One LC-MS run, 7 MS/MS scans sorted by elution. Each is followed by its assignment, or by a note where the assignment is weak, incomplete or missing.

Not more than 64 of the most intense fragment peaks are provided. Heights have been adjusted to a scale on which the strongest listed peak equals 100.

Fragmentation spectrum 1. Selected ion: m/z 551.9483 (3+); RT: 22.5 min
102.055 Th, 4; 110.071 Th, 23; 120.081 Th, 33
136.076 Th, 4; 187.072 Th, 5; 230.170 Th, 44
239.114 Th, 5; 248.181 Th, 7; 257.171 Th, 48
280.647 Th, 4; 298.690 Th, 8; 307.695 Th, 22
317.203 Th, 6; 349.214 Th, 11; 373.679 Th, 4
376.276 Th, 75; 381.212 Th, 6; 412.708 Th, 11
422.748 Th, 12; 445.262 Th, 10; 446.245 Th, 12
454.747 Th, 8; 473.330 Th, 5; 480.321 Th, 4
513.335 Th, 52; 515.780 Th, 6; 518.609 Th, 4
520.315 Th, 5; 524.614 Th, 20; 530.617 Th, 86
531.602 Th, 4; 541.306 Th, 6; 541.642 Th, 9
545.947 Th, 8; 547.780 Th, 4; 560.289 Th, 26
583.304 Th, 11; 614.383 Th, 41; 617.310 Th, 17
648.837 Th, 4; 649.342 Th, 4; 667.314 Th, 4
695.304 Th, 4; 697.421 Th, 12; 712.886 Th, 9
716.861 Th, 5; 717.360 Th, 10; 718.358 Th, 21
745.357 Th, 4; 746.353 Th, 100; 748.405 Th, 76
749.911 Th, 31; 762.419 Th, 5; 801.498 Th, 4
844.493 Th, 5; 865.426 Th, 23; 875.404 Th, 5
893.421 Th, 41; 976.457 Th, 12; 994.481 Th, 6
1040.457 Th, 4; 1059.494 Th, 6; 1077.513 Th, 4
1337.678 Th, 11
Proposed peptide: [+229.1629]-SQN[+0.9840]GEFM[+15.9949]THK[+229.1629] (prob. 90%) / [+229.1629]-SQ[+0.9840]NGEFM[+15.9949]THK[+229.1629] (prob. 5%)
Mods: a TMT 6/10/11-plex tag on the N-terminus, deamidation on N3, oxidation on M7 and a TMT 6/10/11-plex tag on K10
Calculated monoisotopic mass: 1652.8234 Da
Source protein: Caldesmon 1 (CALD1, A0ABI7WYJ1)
Organism: Felis catus
Neutral mass: 1652.823 Da
Identified fragments for the first candidate:
102.055 Th, 4 E immonium; 110.071 Th, 23 H immonium; 120.081 Th, 33 F immonium
136.076 Th, 4 unknown; 187.072 Th, 5 internal GE; 230.170 Th, 44 cleaved tag
239.114 Th, 5 internal TH; 248.181 Th, 7 unknown; 257.171 Th, 48 y2²⁺
280.647 Th, 4 unknown; 298.690 Th, 8 y3-H2O²⁺; 307.695 Th, 22 y3²⁺
317.203 Th, 6 b1; 349.214 Th, 11 y4-CH4SO²⁺; 373.679 Th, 4 unknown
376.276 Th, 75 y1; 381.212 Th, 6 y4²⁺; 412.708 Th, 11 unknown
422.748 Th, 12 y5-CH4SO²⁺; 445.262 Th, 10 b2; 446.245 Th, 12 unknown
454.747 Th, 8 y5²⁺; 473.330 Th, 5 unknown; 480.321 Th, 4 unknown
513.335 Th, 52 y2; 515.780 Th, 6 y7-CH4SO²⁺; 518.609 Th, 4 unknown
520.315 Th, 5 unknown; 524.614 Th, 20 unknown; 530.617 Th, 86 precursor-CH4SO³⁺
531.602 Th, 4 unknown; 541.306 Th, 6 unknown; 541.642 Th, 9 unknown
545.947 Th, 8 precursor-H2O³⁺; 547.780 Th, 4 y7²⁺; 560.289 Th, 26 b3
583.304 Th, 11 unknown; 614.383 Th, 41 y3; 617.310 Th, 17 b4
648.837 Th, 4 unknown; 649.342 Th, 4 unknown; 667.314 Th, 4 unknown
695.304 Th, 4 unknown; 697.421 Th, 12 y4-CH4SO; 712.886 Th, 9 unknown
716.861 Th, 5 unknown; 717.360 Th, 10 unknown; 718.358 Th, 21 a5
745.357 Th, 4 unknown; 746.353 Th, 100 b5; 748.405 Th, 76 unknown
749.911 Th, 31 unknown; 762.419 Th, 5 unknown; 801.498 Th, 4 unknown
844.493 Th, 5 y5-CH4SO; 865.426 Th, 23 a6; 875.404 Th, 5 b6-H2O
893.421 Th, 41 b6; 976.457 Th, 12 b7-CH4SO; 994.481 Th, 6 unknown
1040.457 Th, 4 b7; 1059.494 Th, 6 unknown; 1077.513 Th, 4 b8-CH4SO
1337.678 Th, 11 unknown

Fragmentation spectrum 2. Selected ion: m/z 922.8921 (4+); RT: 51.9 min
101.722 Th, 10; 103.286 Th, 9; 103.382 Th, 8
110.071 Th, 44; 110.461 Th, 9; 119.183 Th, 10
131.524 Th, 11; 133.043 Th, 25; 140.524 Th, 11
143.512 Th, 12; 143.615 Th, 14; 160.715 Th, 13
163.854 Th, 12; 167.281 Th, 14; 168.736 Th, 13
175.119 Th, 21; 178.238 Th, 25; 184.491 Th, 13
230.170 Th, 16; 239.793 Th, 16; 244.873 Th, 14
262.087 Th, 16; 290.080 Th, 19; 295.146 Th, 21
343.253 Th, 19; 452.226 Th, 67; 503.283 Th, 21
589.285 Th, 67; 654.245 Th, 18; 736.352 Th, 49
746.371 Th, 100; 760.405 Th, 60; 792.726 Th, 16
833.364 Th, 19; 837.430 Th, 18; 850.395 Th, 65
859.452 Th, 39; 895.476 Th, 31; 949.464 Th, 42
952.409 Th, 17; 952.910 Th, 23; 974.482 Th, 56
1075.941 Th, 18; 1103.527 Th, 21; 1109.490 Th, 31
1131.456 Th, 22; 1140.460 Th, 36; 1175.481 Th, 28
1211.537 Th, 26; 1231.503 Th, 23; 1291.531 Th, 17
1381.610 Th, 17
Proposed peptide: [+229.1629]-LC[+57.0215]QDIDEC[+57.0215]ESGTHQC[+57.0215]SEAQTC[+57.0215]VNFHGGYR with an M+1 precursor (prob. 70%) / [+229.1629]-LC[+57.0215]QDIDEC[+57.0215]ESGTHQ[+0.9840]C[+57.0215]SEAQTC[+57.0215]VNFHGGYR (prob. 15%)
Source protein: EGF-like domain-containing protein (EFEMP2, A0ABI7ZMI9)
Organism: Felis catus
Neutral mass: 3687.539 Da (M+1 peak)
Identified fragments for the first candidate:
101.722 Th, 10 unknown; 103.286 Th, 9 unknown; 103.382 Th, 8 unknown
110.071 Th, 44 H immonium; 110.461 Th, 9 unknown; 119.183 Th, 10 unknown
131.524 Th, 11 unknown; 133.043 Th, 25 C(cam) immonium; 140.524 Th, 11 unknown
143.512 Th, 12 unknown; 143.615 Th, 14 unknown; 160.715 Th, 13 unknown
163.854 Th, 12 unknown; 167.281 Th, 14 unknown; 168.736 Th, 13 unknown
175.119 Th, 21 y1; 178.238 Th, 25 unknown; 184.491 Th, 13 unknown
230.170 Th, 16 cleaved tag; 239.793 Th, 16 unknown; 244.873 Th, 14 unknown
262.087 Th, 16 internal TC[+57.0215]; 290.080 Th, 19 internal EC[+57.0215]; 295.146 Th, 21 y5²⁺
343.253 Th, 19 b1; 452.226 Th, 67 y4; 503.283 Th, 21 b2
589.285 Th, 67 y5; 654.245 Th, 18 unknown; 736.352 Th, 49 y6
746.371 Th, 100 b4; 760.405 Th, 60 unknown; 792.726 Th, 16 unknown
833.364 Th, 19 y7-NH3; 837.430 Th, 18 unknown; 850.395 Th, 65 y7
859.452 Th, 39 b5; 895.476 Th, 31 unknown; 949.464 Th, 42 y8
952.409 Th, 17 unknown; 952.910 Th, 23 unknown; 974.482 Th, 56 b6
1075.941 Th, 18 unknown; 1103.527 Th, 21 b7; 1109.490 Th, 31 y9
1131.456 Th, 22 b17-NH3²⁺; 1140.460 Th, 36 unknown; 1175.481 Th, 28 b18²⁺
1211.537 Th, 26 unknown; 1231.503 Th, 23 unknown; 1291.531 Th, 17 unknown
1381.610 Th, 17 unknown

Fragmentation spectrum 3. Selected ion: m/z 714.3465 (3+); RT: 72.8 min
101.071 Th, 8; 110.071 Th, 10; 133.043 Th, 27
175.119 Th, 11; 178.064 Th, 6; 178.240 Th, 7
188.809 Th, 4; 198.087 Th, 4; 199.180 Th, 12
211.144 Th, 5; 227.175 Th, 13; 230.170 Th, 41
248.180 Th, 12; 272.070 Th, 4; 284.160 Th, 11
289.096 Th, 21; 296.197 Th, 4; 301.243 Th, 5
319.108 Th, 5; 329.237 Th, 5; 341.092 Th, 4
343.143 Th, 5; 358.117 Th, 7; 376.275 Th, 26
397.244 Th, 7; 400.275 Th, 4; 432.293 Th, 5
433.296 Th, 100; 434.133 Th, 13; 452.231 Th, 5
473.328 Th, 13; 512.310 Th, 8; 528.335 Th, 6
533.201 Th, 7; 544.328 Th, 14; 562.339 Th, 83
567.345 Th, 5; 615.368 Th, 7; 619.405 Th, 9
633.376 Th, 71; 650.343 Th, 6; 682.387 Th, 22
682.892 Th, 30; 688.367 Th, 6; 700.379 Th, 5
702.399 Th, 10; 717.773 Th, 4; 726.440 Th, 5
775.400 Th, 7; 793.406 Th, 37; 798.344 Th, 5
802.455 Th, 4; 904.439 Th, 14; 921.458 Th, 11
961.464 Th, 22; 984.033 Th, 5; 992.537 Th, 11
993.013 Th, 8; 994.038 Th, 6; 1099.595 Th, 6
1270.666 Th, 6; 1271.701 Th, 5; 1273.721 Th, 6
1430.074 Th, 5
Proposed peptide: LLSTLC[+57.0215]SADVC[+57.0215]QC[+57.0215]AEGK[+229.1629] (prob. 99%)
Mods: carbamidomethylation on C6, carbamidomethylation on C11, carbamidomethylation on C13 and a TMT 6/10/11-plex tag on K17
Calculated monoisotopic mass: 2140.0166 Da
Source protein: C4a anaphylatoxin (A0ABI7YU38)
Organism: Felis catus
Neutral mass: 2140.018 Da
Identified fragments:
101.071 Th, 8 Q immonium; 110.071 Th, 10 unknown; 133.043 Th, 27 C(cam) immonium
175.119 Th, 11 unknown; 178.064 Th, 6 unknown; 178.240 Th, 7 unknown
188.809 Th, 4 unknown; 198.087 Th, 4 unknown; 199.180 Th, 12 a2
211.144 Th, 5 unknown; 227.175 Th, 13 b2; 230.170 Th, 41 cleaved tag
248.180 Th, 12 unknown; 272.070 Th, 4 unknown; 284.160 Th, 11 unknown
289.096 Th, 21 internal C[+57.0215]Q; 296.197 Th, 4 b3-H2O; 301.243 Th, 5 unknown
319.108 Th, 5 internal C[+57.0215]SA; 329.237 Th, 5 unknown; 341.092 Th, 4 unknown
343.143 Th, 5 unknown; 358.117 Th, 7 unknown; 376.275 Th, 26 y1
397.244 Th, 7 b4-H2O; 400.275 Th, 4 unknown; 432.293 Th, 5 unknown
433.296 Th, 100 y2; 434.133 Th, 13 internal C[+57.0215]SAD; 452.231 Th, 5 y6-H2O²⁺
473.328 Th, 13 unknown; 512.310 Th, 8 unknown; 528.335 Th, 6 b5
533.201 Th, 7 unknown; 544.328 Th, 14 y3-H2O; 562.339 Th, 83 y3
567.345 Th, 5 unknown; 615.368 Th, 7 y4-H2O; 619.405 Th, 9 unknown
633.376 Th, 71 y4; 650.343 Th, 6 unknown; 682.387 Th, 22 unknown
682.892 Th, 30 unknown; 688.367 Th, 6 b6; 700.379 Th, 5 unknown
702.399 Th, 10 unknown; 717.773 Th, 4 unknown; 726.440 Th, 5 unknown
775.400 Th, 7 b7; 793.406 Th, 37 y5; 798.344 Th, 5 y12-H2O²⁺
802.455 Th, 4 unknown; 904.439 Th, 14 y6-NH3; 921.458 Th, 11 y6
961.464 Th, 22 b9; 984.033 Th, 5 unknown; 992.537 Th, 11 unknown
993.013 Th, 8 unknown; 994.038 Th, 6 unknown; 1099.595 Th, 6 unknown
1270.666 Th, 6 unknown; 1271.701 Th, 5 unknown; 1273.721 Th, 6 unknown
1430.074 Th, 5 unknown

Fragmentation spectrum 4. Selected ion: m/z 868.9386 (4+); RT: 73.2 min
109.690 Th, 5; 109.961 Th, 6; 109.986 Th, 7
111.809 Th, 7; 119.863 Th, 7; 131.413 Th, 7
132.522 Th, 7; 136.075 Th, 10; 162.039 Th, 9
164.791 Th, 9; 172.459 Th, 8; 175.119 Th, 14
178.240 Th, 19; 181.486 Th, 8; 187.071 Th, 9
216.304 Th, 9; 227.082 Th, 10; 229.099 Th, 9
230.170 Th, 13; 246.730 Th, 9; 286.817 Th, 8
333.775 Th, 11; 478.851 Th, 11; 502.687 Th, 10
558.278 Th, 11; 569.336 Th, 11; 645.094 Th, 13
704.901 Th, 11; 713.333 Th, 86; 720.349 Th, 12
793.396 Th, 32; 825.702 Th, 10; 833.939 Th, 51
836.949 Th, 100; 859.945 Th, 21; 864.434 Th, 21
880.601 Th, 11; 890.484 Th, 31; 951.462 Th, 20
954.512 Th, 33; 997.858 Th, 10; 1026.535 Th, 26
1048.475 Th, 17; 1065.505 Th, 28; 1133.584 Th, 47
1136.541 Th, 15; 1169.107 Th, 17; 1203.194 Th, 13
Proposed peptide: RQGGQADPLQK[+229.1629]EELQSGVDAANSAAQQYQR (prob. 90%)
Mods: a TMT 6/10/11-plex tag on K11
Calculated monoisotopic mass: 3471.7294 Da
Source protein: IQ motif containing GTPase activating protein 1 (IQGAP1, A0ABI7Y4J9)
Organism: Felis catus
Neutral mass: 3471.725 Da
Identified fragments:
109.690 Th, 5 unknown; 109.961 Th, 6 unknown; 109.986 Th, 7 unknown
111.809 Th, 7 unknown; 119.863 Th, 7 unknown; 131.413 Th, 7 unknown
132.522 Th, 7 unknown; 136.075 Th, 10 Y immonium; 162.039 Th, 9 unknown
164.791 Th, 9 unknown; 172.459 Th, 8 unknown; 175.119 Th, 14 y1
178.240 Th, 19 unknown; 181.486 Th, 8 unknown; 187.071 Th, 9 internal AD
216.304 Th, 9 unknown; 227.082 Th, 10 unknown; 229.099 Th, 9 unknown
230.170 Th, 13 cleaved tag; 246.730 Th, 9 unknown; 286.817 Th, 8 unknown
333.775 Th, 11 unknown; 478.851 Th, 11 unknown; 502.687 Th, 10 unknown
558.278 Th, 11 unknown; 569.336 Th, 11 unknown; 645.094 Th, 13 unknown
704.901 Th, 11 b11²⁺; 713.333 Th, 86 b7; 720.349 Th, 12 unknown
793.396 Th, 32 y6; 825.702 Th, 10 unknown; 833.939 Th, 51 b13²⁺
836.949 Th, 100 unknown; 859.945 Th, 21 unknown; 864.434 Th, 21 y7
880.601 Th, 11 unknown; 890.484 Th, 31 b14²⁺; 951.462 Th, 20 y8
954.512 Th, 33 b15²⁺; 997.858 Th, 10 unknown; 1026.535 Th, 26 b17²⁺
1048.475 Th, 17 y9-NH3; 1065.505 Th, 28 y9; 1133.584 Th, 47 b19²⁺
1136.541 Th, 15 y10; 1169.107 Th, 17 b20²⁺; 1203.194 Th, 13 unknown

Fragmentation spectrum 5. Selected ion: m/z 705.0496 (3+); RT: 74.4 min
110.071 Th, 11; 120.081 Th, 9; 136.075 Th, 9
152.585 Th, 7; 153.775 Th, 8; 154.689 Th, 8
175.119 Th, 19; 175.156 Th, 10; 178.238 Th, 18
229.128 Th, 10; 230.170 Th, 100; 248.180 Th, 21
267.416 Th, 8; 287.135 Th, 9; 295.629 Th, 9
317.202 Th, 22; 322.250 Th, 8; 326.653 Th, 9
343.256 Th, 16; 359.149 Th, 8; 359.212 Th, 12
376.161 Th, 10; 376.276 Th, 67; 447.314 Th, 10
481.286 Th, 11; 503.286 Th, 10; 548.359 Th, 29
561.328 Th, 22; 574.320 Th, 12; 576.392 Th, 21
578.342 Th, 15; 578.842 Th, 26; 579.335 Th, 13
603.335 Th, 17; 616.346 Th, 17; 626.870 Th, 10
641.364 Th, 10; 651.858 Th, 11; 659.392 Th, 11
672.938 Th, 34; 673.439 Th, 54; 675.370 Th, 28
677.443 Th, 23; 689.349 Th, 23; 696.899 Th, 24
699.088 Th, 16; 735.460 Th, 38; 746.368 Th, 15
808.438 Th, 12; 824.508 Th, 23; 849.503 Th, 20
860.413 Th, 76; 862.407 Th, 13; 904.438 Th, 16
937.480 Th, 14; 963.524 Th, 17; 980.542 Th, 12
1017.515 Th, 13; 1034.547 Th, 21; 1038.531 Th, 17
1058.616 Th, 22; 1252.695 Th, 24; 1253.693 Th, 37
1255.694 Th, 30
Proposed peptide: [+229.1629]-C[+57.0215]LADGNPPPHFTISK[+229.1629] with an M+1 precursor (prob. 98%)
Mods: a TMT 6/10/11-plex tag on the N-terminus, carbamidomethylation on C1 and a TMT 6/10/11-plex tag on K15
Calculated monoisotopic mass: 2111.1239 Da
Source protein: Melanoma cell adhesion molecule (MCAM, A0ABI7YS27)
Organism: Felis catus
Neutral mass: 2112.127 Da (M+1 peak)
Identified fragments:
110.071 Th, 11 H immonium; 120.081 Th, 9 F immonium; 136.075 Th, 9 unknown
152.585 Th, 7 unknown; 153.775 Th, 8 unknown; 154.689 Th, 8 unknown
175.119 Th, 19 unknown; 175.156 Th, 10 unknown; 178.238 Th, 18 unknown
229.128 Th, 10 unknown; 230.170 Th, 100 cleaved tag; 248.180 Th, 21 unknown
267.416 Th, 8 unknown; 287.135 Th, 9 unknown; 295.629 Th, 9 unknown
317.202 Th, 22 unknown; 322.250 Th, 8 unknown; 326.653 Th, 9 unknown
343.256 Th, 16 unknown; 359.149 Th, 8 unknown; 359.212 Th, 12 unknown
376.161 Th, 10 unknown; 376.276 Th, 67 y1; 447.314 Th, 10 unknown
481.286 Th, 11 y6²⁺; 503.286 Th, 10 b2; 548.359 Th, 29 unknown
561.328 Th, 22 unknown; 574.320 Th, 12 b3; 576.392 Th, 21 y3
578.342 Th, 15 y8²⁺; 578.842 Th, 26 y8²⁺ 13C; 579.335 Th, 13 unknown
603.335 Th, 17 unknown; 616.346 Th, 17 unknown; 626.870 Th, 10 y9²⁺
641.364 Th, 10 unknown; 651.858 Th, 11 unknown; 659.392 Th, 11 unknown
672.938 Th, 34 unknown; 673.439 Th, 54 unknown; 675.370 Th, 28 y10-NH3²⁺
677.443 Th, 23 y4; 689.349 Th, 23 b4; 696.899 Th, 24 unknown
699.088 Th, 16 unknown; 735.460 Th, 38 unknown; 746.368 Th, 15 b5
808.438 Th, 12 unknown; 824.508 Th, 23 y5; 849.503 Th, 20 unknown
860.413 Th, 76 b6; 862.407 Th, 13 unknown; 904.438 Th, 16 unknown
937.480 Th, 14 unknown; 963.524 Th, 17 unknown; 980.542 Th, 12 unknown
1017.515 Th, 13 unknown; 1034.547 Th, 21 unknown; 1038.531 Th, 17 unknown
1058.616 Th, 22 y7; 1252.695 Th, 24 unknown; 1253.693 Th, 37 unknown
1255.694 Th, 30 unknown

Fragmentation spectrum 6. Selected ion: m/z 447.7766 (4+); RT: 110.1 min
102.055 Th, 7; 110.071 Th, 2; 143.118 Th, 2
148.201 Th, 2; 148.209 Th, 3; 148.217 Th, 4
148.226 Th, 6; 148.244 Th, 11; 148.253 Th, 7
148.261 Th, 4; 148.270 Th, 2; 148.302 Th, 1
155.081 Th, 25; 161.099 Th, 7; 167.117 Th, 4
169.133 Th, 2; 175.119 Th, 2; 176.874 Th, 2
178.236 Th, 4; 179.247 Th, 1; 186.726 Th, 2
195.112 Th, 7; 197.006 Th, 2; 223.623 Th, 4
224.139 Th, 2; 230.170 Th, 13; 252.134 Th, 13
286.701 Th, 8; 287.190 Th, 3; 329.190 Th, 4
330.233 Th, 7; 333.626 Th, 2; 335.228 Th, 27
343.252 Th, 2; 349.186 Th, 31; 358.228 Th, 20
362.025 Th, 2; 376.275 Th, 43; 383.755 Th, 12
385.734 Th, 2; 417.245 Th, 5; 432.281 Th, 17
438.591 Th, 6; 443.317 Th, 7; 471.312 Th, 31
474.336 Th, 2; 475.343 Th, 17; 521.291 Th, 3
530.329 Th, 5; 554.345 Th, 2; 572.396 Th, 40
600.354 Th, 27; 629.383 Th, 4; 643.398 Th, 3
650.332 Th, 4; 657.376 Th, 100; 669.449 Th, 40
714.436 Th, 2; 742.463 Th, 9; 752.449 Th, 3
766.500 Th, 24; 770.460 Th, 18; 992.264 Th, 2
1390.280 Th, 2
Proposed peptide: [+229.1629]-GALEGLPGPPPPVK[+229.1629] with an M+1 precursor (prob. 99%)
Mods: a TMT 6/10/11-plex tag on the N-terminus and a TMT 6/10/11-plex tag on K14
Calculated monoisotopic mass: 1786.0759 Da
Source protein: Xaa-Arg dipeptidase (PM20D2, A0ABI7XM68)
Organism: Felis catus
Neutral mass: 1787.077 Da (M+1 peak)
Identified fragments:
102.055 Th, 7 E immonium; 110.071 Th, 2 unknown; 143.118 Th, 2 unknown
148.201 Th, 2 unknown; 148.209 Th, 3 unknown; 148.217 Th, 4 unknown
148.226 Th, 6 unknown; 148.244 Th, 11 unknown; 148.253 Th, 7 unknown
148.261 Th, 4 unknown; 148.270 Th, 2 unknown; 148.302 Th, 1 unknown
155.081 Th, 25 internal PG; 161.099 Th, 7 unknown; 167.117 Th, 4 internal PP-CO
169.133 Th, 2 unknown; 175.119 Th, 2 unknown; 176.874 Th, 2 unknown
178.236 Th, 4 unknown; 179.247 Th, 1 unknown; 186.726 Th, 2 unknown
195.112 Th, 7 internal PP; 197.006 Th, 2 unknown; 223.623 Th, 4 unknown
224.139 Th, 2 unknown; 230.170 Th, 13 cleaved tag; 252.134 Th, 13 internal PGP
286.701 Th, 8 y3²⁺; 287.190 Th, 3 b1; 329.190 Th, 4 unknown
330.233 Th, 7 a2; 333.626 Th, 2 unknown; 335.228 Th, 27 y4²⁺
343.252 Th, 2 unknown; 349.186 Th, 31 internal PGPP; 358.228 Th, 20 b2
362.025 Th, 2 unknown; 376.275 Th, 43 y1; 383.755 Th, 12 y5²⁺
385.734 Th, 2 unknown; 417.245 Th, 5 unknown; 432.281 Th, 17 y6²⁺
438.591 Th, 6 unknown; 443.317 Th, 7 a3; 471.312 Th, 31 b3
474.336 Th, 2 unknown; 475.343 Th, 17 y2; 521.291 Th, 3 unknown
530.329 Th, 5 unknown; 554.345 Th, 2 unknown; 572.396 Th, 40 y3
600.354 Th, 27 b4; 629.383 Th, 4 a5; 643.398 Th, 3 unknown
650.332 Th, 4 unknown; 657.376 Th, 100 b5; 669.449 Th, 40 y4
714.436 Th, 2 unknown; 742.463 Th, 9 a6; 752.449 Th, 3 b6-H2O
766.500 Th, 24 y5; 770.460 Th, 18 b6; 992.264 Th, 2 unknown
1390.280 Th, 2 unknown

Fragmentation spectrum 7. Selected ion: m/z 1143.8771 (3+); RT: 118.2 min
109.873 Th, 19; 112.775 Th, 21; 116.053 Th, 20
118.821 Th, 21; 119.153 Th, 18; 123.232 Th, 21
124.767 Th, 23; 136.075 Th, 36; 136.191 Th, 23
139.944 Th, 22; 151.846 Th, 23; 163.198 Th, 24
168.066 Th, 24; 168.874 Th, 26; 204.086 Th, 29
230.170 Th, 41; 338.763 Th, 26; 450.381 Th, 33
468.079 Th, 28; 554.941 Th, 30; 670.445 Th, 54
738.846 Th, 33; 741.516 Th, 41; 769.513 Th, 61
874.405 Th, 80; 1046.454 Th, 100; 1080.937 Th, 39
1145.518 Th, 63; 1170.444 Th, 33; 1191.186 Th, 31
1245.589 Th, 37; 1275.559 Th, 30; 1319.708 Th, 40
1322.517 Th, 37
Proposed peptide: AIK[+229.1629]QVYEEEYGSSLEDDVVGDTSGYYQR (prob. 60%)
Neutral mass: 3428.609 Da
Identified fragments:
109.873 Th, 19 unknown; 112.775 Th, 21 unknown; 116.053 Th, 20 unknown
118.821 Th, 21 unknown; 119.153 Th, 18 unknown; 123.232 Th, 21 unknown
124.767 Th, 23 unknown; 136.075 Th, 36 Y immonium; 136.191 Th, 23 unknown
139.944 Th, 22 unknown; 151.846 Th, 23 unknown; 163.198 Th, 24 unknown
168.066 Th, 24 unknown; 168.874 Th, 26 unknown; 204.086 Th, 29 unknown
230.170 Th, 41 cleaved tag; 338.763 Th, 26 unknown; 450.381 Th, 33 unknown
468.079 Th, 28 unknown; 554.941 Th, 30 unknown; 670.445 Th, 54 b4
738.846 Th, 33 unknown; 741.516 Th, 41 a5; 769.513 Th, 61 b5
874.405 Th, 80 y7; 1046.454 Th, 100 y9; 1080.937 Th, 39 unknown
1145.518 Th, 63 y10; 1170.444 Th, 33 unknown; 1191.186 Th, 31 unknown
1245.589 Th, 37 unknown; 1275.559 Th, 30 unknown; 1319.708 Th, 40 b9
1322.517 Th, 37 unknown

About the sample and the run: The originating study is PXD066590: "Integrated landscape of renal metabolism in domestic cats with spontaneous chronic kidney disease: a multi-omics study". Species of origin: Felis catus. The sample: material: kidney medulla. The protease here was trypsin. The experiment used Orbitrap Fusion Lumos as its mass spectrometer.